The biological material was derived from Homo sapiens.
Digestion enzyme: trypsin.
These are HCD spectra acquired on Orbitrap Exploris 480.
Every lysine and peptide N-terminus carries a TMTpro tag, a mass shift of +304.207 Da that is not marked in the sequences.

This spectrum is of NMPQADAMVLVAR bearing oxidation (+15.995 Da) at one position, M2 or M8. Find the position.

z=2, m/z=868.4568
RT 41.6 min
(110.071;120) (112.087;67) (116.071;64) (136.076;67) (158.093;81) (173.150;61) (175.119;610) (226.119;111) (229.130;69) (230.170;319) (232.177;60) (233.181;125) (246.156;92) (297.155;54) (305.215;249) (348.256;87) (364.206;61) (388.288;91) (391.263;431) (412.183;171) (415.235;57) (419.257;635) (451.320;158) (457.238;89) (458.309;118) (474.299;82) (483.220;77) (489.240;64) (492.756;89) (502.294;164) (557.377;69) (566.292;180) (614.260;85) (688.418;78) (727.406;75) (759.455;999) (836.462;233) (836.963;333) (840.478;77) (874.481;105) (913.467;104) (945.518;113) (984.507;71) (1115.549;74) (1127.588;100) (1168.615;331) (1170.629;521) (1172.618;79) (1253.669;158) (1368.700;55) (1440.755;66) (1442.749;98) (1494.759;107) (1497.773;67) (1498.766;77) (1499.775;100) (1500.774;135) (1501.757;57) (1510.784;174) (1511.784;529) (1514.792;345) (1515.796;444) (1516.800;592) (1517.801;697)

Evidence: b2 at 566.292, y7 at 759.455 and y11 at 1170.629. Fits M2. Does not fit M8. The position is M2, as in NM[+15.9949]PQADAMVLVAR.

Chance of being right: 0.99
Annotation: y1 at 175.119; y2 at 246.156; y4 at 458.309; y5 at 557.377; y6 at 688.418; y7 at 759.455; y8 at 874.481; y9 at 945.518; y11 at 1170.629; b1 at 419.257; b2 at 566.292; y1-17 at 158.093; y2-17 at 229.130; y12-64 at 1253.669; b2-64 at 502.294; b4-64 at 727.406; b6-64 at 913.467; b7-64 at 984.507; b8-64 at 1115.549; a1 at 391.263; prec-64^2 at 836.462; internal PQA at 297.155; internal PQAD at 412.183; internal AMVL at 415.235; internal PQADA at 483.220; internal PQADAM at 614.260; imm R-17 at 112.087; cleaved tag at 305.215; prec-64^2 M+1 at 836.963